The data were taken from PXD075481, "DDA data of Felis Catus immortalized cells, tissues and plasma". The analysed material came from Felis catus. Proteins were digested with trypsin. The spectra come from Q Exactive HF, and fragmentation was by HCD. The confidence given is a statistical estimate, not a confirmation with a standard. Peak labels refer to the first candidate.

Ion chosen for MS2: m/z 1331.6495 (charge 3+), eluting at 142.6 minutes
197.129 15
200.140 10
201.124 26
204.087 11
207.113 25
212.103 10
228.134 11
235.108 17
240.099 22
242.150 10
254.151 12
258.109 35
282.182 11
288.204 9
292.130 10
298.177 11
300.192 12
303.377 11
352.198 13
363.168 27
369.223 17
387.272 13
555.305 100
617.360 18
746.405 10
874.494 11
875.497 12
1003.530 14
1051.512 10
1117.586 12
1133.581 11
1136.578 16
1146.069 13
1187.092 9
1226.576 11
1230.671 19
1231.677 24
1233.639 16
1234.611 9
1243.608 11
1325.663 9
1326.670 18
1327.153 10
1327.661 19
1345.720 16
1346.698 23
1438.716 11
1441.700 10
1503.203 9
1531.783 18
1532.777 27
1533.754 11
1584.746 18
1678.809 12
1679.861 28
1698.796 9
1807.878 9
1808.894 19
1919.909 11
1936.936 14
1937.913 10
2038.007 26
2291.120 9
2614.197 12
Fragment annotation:
  369.223 y3
  555.305 y4
  1136.578 y11
  1233.639 y12
  1051.512 y20(2+)
  1187.092 y23(2+)
  1438.716 y27(2+)
  1503.203 y28(2+)
  1584.746 y29(2+)
  1698.796 y31(2+)
  235.108 b2
  363.168 b3
  352.198 y3-17
  1234.611 y24-18(2+)
  2614.197 b23-17
  207.113 a2
  228.134 int GLG
  242.150 int LGA
Top hit: SFQYADIYEQMMLTGLGPAC(cam)PTREPPLGAAGDWPPR - 90%
PTMs: carbamidomethylation on C20; Elemental formula: C178H266N46O53S3; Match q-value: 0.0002; Source protein: Microtubule associated protein 1A (MAP1A, A0ABI7Z5R3); Species: Felis catus; Observed mass: 3991.927 Da; Order taken from the database: S1-F2, Y4-A5, D6-I7, Q10-L13, T14-L16, G17-E24, P26-D32, P34-R36